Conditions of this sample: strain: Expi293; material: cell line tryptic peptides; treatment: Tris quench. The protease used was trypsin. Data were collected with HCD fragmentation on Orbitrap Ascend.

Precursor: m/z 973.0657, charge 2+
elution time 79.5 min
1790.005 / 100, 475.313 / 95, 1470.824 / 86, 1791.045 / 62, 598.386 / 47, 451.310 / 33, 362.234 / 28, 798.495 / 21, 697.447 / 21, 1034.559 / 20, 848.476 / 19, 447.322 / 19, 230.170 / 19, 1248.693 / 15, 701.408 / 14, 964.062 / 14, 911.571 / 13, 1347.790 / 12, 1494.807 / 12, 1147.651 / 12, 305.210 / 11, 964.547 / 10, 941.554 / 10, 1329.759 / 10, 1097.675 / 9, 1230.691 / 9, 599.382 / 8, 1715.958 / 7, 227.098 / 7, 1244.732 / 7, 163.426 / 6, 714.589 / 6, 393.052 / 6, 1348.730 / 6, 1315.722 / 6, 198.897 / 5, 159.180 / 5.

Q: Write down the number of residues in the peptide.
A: Number of residues: 11.

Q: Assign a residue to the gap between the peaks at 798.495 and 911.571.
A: The gap is 113.076, which matches leucine or isoleucine (L/I), residue mass 113.084.

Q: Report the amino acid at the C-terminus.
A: It is lysine (K).

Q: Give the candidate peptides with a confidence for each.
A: [TMTpro]-GIPEFWLTVFK[TMTpro] (confident, 99%)

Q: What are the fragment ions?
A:
- b2, 475.31
- y9, 1470.82
- y2, 598.39
- b1, 362.23
- y4, 798.50
- y3, 697.45
- b6, 1034.56
- b5, 848.48
- a2, 447.32
- b8, 1248.69
- b4, 701.41
- precursor-18^2, 964.06
- y5, 911.57
- b9, 1347.79
- b10, 1494.81
- b7, 1147.65
- precursor-17^2, 964.55
- b9-18, 1329.76
- y6, 1097.68
- b8-18, 1230.69
- y7, 1244.73

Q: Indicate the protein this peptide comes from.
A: Nucleosome assembly protein 1-like 1 (NAP1L1, P55209, Homo sapiens), residues 166 to 176; the same sequence is also encoded elsewhere (other genes: 5).

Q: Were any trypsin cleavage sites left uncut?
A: It has none.

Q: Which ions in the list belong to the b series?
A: b1, b2, b4, b5, b6, b7, b8, b9 and b10.